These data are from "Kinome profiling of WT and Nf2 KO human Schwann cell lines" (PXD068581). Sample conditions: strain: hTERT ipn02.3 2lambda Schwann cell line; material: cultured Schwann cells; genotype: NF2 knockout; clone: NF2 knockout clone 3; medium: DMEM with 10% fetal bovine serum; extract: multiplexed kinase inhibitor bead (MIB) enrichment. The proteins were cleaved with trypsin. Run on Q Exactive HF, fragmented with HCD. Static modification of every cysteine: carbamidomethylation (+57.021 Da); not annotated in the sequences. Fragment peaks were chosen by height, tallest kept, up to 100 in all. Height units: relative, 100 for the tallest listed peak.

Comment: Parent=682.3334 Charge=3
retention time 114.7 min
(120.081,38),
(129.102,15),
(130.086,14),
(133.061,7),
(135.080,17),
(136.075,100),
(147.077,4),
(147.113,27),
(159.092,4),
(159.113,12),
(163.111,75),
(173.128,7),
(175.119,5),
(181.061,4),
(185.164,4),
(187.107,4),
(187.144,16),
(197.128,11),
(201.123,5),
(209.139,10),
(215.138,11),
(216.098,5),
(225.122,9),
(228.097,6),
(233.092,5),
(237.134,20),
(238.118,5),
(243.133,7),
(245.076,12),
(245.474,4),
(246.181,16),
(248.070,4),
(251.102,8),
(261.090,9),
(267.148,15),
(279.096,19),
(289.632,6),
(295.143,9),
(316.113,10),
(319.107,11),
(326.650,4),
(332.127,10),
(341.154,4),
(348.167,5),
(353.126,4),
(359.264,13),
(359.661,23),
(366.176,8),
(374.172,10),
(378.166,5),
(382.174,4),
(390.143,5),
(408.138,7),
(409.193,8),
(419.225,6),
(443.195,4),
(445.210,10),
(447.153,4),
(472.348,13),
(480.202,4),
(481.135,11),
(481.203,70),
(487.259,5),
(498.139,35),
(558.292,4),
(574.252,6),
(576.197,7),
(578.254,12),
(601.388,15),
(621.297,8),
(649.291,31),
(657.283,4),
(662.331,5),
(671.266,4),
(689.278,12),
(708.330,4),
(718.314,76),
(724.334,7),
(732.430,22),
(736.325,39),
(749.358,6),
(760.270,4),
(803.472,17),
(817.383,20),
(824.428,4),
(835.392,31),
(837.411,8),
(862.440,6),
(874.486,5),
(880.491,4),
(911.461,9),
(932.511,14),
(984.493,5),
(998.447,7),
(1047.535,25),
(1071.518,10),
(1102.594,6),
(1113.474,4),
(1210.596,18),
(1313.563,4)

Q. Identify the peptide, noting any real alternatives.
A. HVEDPASVYDEAMELIVK [high]

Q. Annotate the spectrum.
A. 129.102 y1-18 | 130.086 y1-17 | 136.075 immonium Y | 147.113 y1 | 159.113 int SV-28 | 187.107 int SV | 209.139 a2 | 215.138 int EL-28 | 225.122 int EL-18 | 233.092 int ME-28 | 237.134 b2 | 243.133 int EL | 245.076 int ED | 246.181 y2 | 251.102 int YD-28 | 261.090 int ME | 279.096 int YD | 289.632 b5^2+ | 316.113 int DEA | 332.127 int EAM | 348.167 b3-18 | 359.264 y3 | 359.661 b7-18^2+ | 366.176 b3 | 374.172 int MEL | 378.166 int VYD | 408.138 int YDE | 409.193 b8-18^2+ | 445.210 int AMEL | 447.153 int DEAM | 472.348 y4 | 481.203 b4 | 487.259 int MELI | 578.254 b5 | 601.388 y5 | 621.297 a6 | 649.291 b6 | 657.283 b12^2+ | 708.330 a7 | 718.314 b7-18 | 732.430 y6 | 736.325 b7 | 803.472 y7 | 817.383 b8-18 | 835.392 b8 | 932.511 y8 | 998.447 b9 | 1047.535 y9 | 1113.474 b10 | 1210.596 y10 | 1313.563 b12